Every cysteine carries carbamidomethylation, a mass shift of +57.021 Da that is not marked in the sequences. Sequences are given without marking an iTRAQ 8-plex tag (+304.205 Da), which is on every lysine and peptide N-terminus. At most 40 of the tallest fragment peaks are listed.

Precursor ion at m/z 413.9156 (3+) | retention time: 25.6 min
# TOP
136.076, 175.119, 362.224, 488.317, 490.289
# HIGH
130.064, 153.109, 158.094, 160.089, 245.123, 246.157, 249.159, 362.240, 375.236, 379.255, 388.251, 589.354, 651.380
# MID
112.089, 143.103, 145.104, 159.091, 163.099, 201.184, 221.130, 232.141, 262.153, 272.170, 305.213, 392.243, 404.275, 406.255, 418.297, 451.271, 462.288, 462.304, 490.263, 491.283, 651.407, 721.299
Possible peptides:
1. GQVYILSR, confident
Modified residues: only the fixed ones
Calculated mass: 1238.7290 Da
Precursor mass error: -3.2 ppm
Backbone bonds with an ion: 7 of 7
Taxon: Felis catus
Observed mass: 1238.725 Da
Annotated peaks:
136.076	imm Y
158.094	y1-NH3
175.119	y1
245.123	y2-NH3
262.153	y2
305.213	intact tag
362.240	b1
375.236	y3
462.304	a2
488.317	y4
490.289	b2
589.354	b3
651.380	y5

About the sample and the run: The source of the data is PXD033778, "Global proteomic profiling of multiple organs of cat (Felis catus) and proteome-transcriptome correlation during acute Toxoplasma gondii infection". The biological source of the sample is Felis catus. The sample: time: 7 days post-infection. Digestion: trypsin. Spectrometer: TripleTOF 5600.